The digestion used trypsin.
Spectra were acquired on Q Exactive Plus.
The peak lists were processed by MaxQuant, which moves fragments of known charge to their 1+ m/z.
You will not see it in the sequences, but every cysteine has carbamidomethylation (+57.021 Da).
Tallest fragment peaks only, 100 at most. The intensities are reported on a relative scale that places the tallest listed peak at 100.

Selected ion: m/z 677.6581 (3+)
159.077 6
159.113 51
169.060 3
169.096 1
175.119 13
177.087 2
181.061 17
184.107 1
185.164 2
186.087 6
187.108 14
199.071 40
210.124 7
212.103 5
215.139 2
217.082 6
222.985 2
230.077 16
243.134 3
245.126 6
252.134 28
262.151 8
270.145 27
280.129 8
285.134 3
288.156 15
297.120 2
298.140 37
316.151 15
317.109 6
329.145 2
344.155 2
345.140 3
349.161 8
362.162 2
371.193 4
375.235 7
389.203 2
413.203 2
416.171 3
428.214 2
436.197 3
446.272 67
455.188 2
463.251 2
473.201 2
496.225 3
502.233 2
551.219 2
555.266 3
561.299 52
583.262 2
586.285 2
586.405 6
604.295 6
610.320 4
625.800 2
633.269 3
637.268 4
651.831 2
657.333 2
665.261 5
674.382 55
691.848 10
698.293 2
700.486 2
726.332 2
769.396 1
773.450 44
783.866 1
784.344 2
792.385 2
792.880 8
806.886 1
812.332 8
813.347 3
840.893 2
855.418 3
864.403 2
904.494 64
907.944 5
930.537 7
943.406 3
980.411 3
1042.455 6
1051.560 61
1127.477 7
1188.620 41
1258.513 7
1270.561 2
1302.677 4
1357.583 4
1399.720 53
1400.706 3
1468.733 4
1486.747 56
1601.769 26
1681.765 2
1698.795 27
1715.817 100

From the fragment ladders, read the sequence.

The precursor m/z of 677.6581 at charge 3+ translates to a neutral mass of 2029.952 Da.

y ions: C-terminus first, starting mass water plus a proton (19.018):
y1 175.119: +156.101 = R
y2 262.151: +87.032 = S
y3 375.235: +113.084 = L/I
y4 446.272: +71.037 = A
y5 561.299: +115.027 = D
y6 674.382: +113.083 = L/I
y7 773.450: +99.068 = V
y8 904.494: +131.044 = M
y9 1051.560: +147.066 = F
y10 1188.620: +137.060 = H
y12 1399.720: +211.100 = a gap, perhaps N + P
y13 1486.747: +87.027 = S
y14 1601.769: +115.022 = D
y15 1715.817: +114.048 = N
The last y ion falls 315.14 short of MH+, which corresponds to a stretch that the mass alone does not identify

b ions in order from the N-terminus, measured from a proton (1.007):
b2 217.082: +216.075 = a gap, perhaps D + T, or E + S
b3 316.151: +99.069 = V
b? 980.411: +664.260 = a stretch that the mass alone does not identify
b? 1127.477: +147.066 = F
b? 1258.513: +131.036 = M
b? 1357.583: +99.070 = V

Sequence with mass gaps: [gap 216.075]VNDS[gap 211.100]HFMVLDALSR. Mass does not tell L from I, so L stands for either.

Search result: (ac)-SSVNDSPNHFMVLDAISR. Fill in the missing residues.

- (ac)-SS: calculated 216.075, observed 216.075
- PN: calculated 211.096, observed 211.100
The peptide's calculated mass is 2029.953 Da.

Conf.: very high
Peak labels: 175.119: y1, 262.151: y2, 375.235: y3, 446.272: y4, 561.299: y5, 674.382: y6, 773.450: y7, 904.494: y8, 1051.560: y9, 1188.620: y10, 651.831: y11 2+, 1399.720: y12, 1486.747: y13, 1601.769: y14, 1715.817: y15, 907.944: y16 2+, 217.082: b2, 316.151: b3, 980.411: b9, 1127.477: b10, 1258.513: b11, 1357.583: b12, 245.126: y2-NH3, 691.848: y12-NH3 2+, 1468.733: y13-H2O, 792.385: y14-H2O 2+, 792.880: y14-NH3 2+, 1698.795: y15-NH3, 199.071: b2-H2O, 298.140: b3-H2O, 784.344: b14-H2O 2+, 288.156: a3, 159.113: internal-SV-CO, 169.096: internal-SV-H2O, 184.107: internal-PN-CO, 187.108: internal-SV, 212.103: internal-PN, 230.077: internal-ND, 285.134: internal-HF, 317.109: internal-NDS, 329.145: internal-VND, 349.161: internal-PNH, 436.197: internal-SPNH